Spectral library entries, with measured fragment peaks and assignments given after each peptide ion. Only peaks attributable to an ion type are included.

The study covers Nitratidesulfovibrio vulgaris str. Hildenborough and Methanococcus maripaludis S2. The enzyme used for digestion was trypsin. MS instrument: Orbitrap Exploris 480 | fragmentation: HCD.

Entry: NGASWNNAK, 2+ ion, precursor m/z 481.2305
129.103 ... 95 (y1-H2O)
130.087 ... 85 (y1-NH3)
144.078 ... 15 (a2)
147.114 ... 11 (y1)
159.093 ... 8 (immonium W)
172.072 ... 33 (b2)
218.151 ... 8 (y2)
226.084 ... 15 (b3-NH3)
243.111 ... 23 (b3)
332.193 ... 11 (y3)
429.211 ... 12 (y4-NH3)
446.240 ... 44 (y4)
472.222 ... 13 (parent-H2O++)
632.321 ... 38 (y5)
719.349 ... 100 (y6)
790.393 ... 24 (y7)
847.416 ... 20 (y8)
Chance of being right: 99%

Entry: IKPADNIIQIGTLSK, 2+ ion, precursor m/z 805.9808
129.103 ... 100 (y1-H2O)
130.087 ... 4 (y1-NH3)
147.113 ... 8 (y1)
234.146 ... 8 (y2)
242.187 ... 12 (b2)
284.125 ... 8 (PAD internal)
347.230 ... 4 (y3)
398.167 ... 7 (PADN internal)
505.300 ... 15 (y5)
511.252 ... 15 (PADNI internal)
618.388 ... 7 (y6)
624.338 ... 7 (PADNII internal)
676.388 ... 5 (y13-H2O++)
676.878 ... 8 (y13-NH3++)
685.391 ... 68 (y13++)
746.443 ... 13 (y7)
749.437 ... 14 (y14++)
859.531 ... 24 (y8)
1086.651 ... 7 (y10)
1201.686 ... 12 (y11)
1272.722 ... 7 (y12)
1369.777 ... 48 (y13)
Chance of being right: 99%

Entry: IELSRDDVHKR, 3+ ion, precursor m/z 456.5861
102.056 ... 1 (immonium E)
110.072 ... 2 (immonium H)
175.119 ... 10 (y1)
215.139 ... 16 (a2)
220.640 ... 3 (y3++)
243.134 ... 9 (b2)
270.175 ... 6 (y4++)
303.215 ... 4 (y2)
327.690 ... 1 (y5++)
375.877 ... 2 (y9+++)
418.890 ... 1 (y10+++)
440.273 ... 4 (y3)
463.250 ... 1 (y7++)
498.257 ... 2 (y8-NH3++)
506.769 ... 11 (y8++)
539.342 ... 6 (y4)
554.305 ... 3 (y9-H2O++)
554.799 ... 6 (y9-NH3++)
563.311 ... 76 (y9++)
618.827 ... 12 (y10-H2O++)
627.832 ... 100 (y10++)
654.371 ... 3 (y5)
769.398 ... 1 (y6)
829.409 ... 7 (b7)
Chance of being right: 99%

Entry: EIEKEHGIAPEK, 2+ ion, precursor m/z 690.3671
102.055 ... 3 (a1)
110.071 ... 4 (immonium H)
129.103 ... 23 (y1-H2O)
130.086 ... 5 (y1-NH3)
147.113 ... 18 (y1)
199.109 ... 3 (PE-CO internal)
215.140 ... 23 (a2)
225.124 ... 4 (b2-H2O)
227.104 ... 11 (PE internal)
243.133 ... 9 (b2)
258.146 ... 9 (y2-H2O)
276.157 ... 13 (y2)
355.199 ... 6 (y3-H2O)
372.176 ... 4 (b3)
373.210 ... 65 (y3)
444.247 ... 30 (y4)
504.778 ... 14 (y9++)
544.271 ... 7 (b10-NH3++)
557.325 ... 3 (y5)
560.295 ... 9 (y10-H2O++)
569.299 ... 25 (y10++)
608.304 ... 4 (b11-H2O++)
611.303 ... 6 (b5-H2O)
614.353 ... 17 (y6)
617.311 ... 4 (b11++)
625.842 ... 11 (y11++)
629.310 ... 6 (b5)
681.360 ... 100 (parent-H2O++)
748.365 ... 5 (b6-H2O)
751.411 ... 22 (y7)
766.375 ... 8 (b6)
823.399 ... 3 (b7)
862.441 ... 4 (y8-H2O)
880.456 ... 20 (y8)
908.485 ... 4 (a8)
918.466 ... 10 (b8-H2O)
936.482 ... 17 (b8)
979.517 ... 3 (a9)
989.508 ... 19 (b9-H2O)
1007.522 ... 42 (b9)
1008.542 ... 25 (y9)
1137.600 ... 18 (y10)
1233.611 ... 7 (b11)
Chance of being right: 99%

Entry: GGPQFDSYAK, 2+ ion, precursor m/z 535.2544
101.071 ... 6 (immonium Q)
115.051 ... 4 (b2)
127.087 ... 5 (GP-CO internal)
129.103 ... 36 (y1-H2O)
130.087 ... 15 (y1-NH3)
136.076 ... 7 (immonium Y)
147.113 ... 42 (y1)
155.082 ... 4 (GP internal)
198.124 ... 8 (PQ-CO internal)
201.124 ... 10 (y2-NH3)
212.104 ... 6 (b3)
218.151 ... 16 (y2)
226.120 ... 42 (PQ internal)
323.137 ... 4 (b4-NH3)
340.163 ... 5 (b4)
350.138 ... 4 (FDS internal)
381.214 ... 8 (y3)
420.702 ... 4 (y7-H2O++)
468.247 ... 19 (y4)
469.718 ... 42 (y8-NH3++)
478.231 ... 100 (y8++)
488.217 ... 8 (PQFD internal)
506.742 ... 5 (y9++)
583.273 ... 28 (y5)
730.344 ... 86 (y6)
841.378 ... 28 (y7-NH3)
858.403 ... 40 (y7)
955.450 ... 9 (y8)
Chance of being right: 99%